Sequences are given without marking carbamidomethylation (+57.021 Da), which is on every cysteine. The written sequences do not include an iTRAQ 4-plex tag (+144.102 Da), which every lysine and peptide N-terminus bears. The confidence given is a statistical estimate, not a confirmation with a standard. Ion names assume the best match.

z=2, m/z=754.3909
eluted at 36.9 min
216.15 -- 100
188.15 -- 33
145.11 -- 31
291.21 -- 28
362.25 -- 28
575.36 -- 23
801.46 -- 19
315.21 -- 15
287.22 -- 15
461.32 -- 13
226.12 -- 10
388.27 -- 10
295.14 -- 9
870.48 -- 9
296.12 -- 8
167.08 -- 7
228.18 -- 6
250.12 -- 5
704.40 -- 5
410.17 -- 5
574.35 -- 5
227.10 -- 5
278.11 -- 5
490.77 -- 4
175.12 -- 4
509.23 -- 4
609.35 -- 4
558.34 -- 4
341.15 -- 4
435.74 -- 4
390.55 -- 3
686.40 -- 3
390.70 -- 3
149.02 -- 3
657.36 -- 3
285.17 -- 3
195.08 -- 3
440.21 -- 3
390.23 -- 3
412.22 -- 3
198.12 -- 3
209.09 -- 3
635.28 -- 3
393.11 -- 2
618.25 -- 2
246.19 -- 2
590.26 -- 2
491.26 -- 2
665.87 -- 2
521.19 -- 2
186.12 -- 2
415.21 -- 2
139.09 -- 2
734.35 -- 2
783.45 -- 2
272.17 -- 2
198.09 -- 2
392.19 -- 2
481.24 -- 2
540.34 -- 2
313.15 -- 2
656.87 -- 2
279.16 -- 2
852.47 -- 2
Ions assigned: 291.21 y1, 362.25 y2, 461.32 y3, 575.36 y4, 704.40 y5, 801.46 y6, 216.15 b1, 315.21 b2, 558.34 y4-NH3, 686.40 y5-H2O, 783.45 y6-H2O, 870.48 y7-H3PO4, 435.74 y7-H3PO4 2+, 609.35 b5-H3PO4, 188.15 a1, 287.22 a2, 198.12 int PQ-CO, 209.09 int PE-H2O, 226.12 int PQ, 227.10 int PE, 341.15 int PEN, 440.21 int PENV, 145.11 tag ion
Leading candidate: AVPQS[Phospho]PENVAK
ID confidence: 99%
Runners-up: none in contention
Modifications: phosphorylation on S5
Theoretical neutral mass: 1506.7687 Da
Explained intensity: 72%
Protein match: Intermembrane lipid transfer protein VPS13C (VPS13C, Q709C8)
Residues: 2067-2077
Taxon: Homo sapiens
Neutral mass: 1506.767 Da

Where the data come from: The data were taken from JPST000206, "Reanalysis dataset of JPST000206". The biological source of the sample is Homo sapiens. Recorded for this sample: strain: HCT116; material: cells; extract: IMAC phosphopeptide enrichment; itraq mix: metastatic clone (116, 117) and non-metastatic parent clone (114, 115). The digestion used trypsin. Tandem mass spectra were obtained on LTQ Orbitrap Velos.